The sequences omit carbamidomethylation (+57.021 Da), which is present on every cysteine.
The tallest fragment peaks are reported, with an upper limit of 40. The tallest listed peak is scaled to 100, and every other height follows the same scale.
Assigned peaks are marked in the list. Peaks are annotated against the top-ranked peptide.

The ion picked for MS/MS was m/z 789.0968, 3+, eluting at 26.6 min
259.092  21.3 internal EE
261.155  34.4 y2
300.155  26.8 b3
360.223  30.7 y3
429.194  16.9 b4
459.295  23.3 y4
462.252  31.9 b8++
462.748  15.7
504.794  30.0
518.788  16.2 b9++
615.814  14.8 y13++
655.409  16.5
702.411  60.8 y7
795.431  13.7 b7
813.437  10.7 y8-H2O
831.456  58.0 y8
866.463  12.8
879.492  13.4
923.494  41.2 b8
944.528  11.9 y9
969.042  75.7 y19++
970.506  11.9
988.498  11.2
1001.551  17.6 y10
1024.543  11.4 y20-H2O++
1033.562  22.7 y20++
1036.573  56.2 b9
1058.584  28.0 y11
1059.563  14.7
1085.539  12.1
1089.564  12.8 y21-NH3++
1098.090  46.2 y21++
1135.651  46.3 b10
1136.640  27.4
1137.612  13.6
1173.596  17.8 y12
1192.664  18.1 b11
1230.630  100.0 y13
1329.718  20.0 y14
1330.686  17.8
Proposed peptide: AVEEPLRQIVGN[Deamidated]GGLEGSVVVNK (0.95)
Molecular formula: C102H173N29O35
Theoretical neutral mass: 2364.2649 Da
Intensity explained: 82%
Bond coverage: 16 of 22
From protein: Chaperonin GroEL 2 (groEL2, Q1D2S1)
Residues: 444-466
Protein's organism: Myxococcus xanthus

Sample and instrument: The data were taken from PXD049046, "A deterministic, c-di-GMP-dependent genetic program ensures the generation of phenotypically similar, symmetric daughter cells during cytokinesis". In terms of species, the sample is from Myxococcus xanthus. Experimental condition: material: cells; treatment: biotin 100 µM and cephalexin 35 µg/ml; time: 4 h; medium: 1% CTT liquid medium; extract: streptavidin enrichment of biotinylated proteins, on-bead tryptic digest. The digesting enzyme was trypsin. The measurements used Orbitrap Exploris 480 as the mass spectrometer and HCD for fragmentation.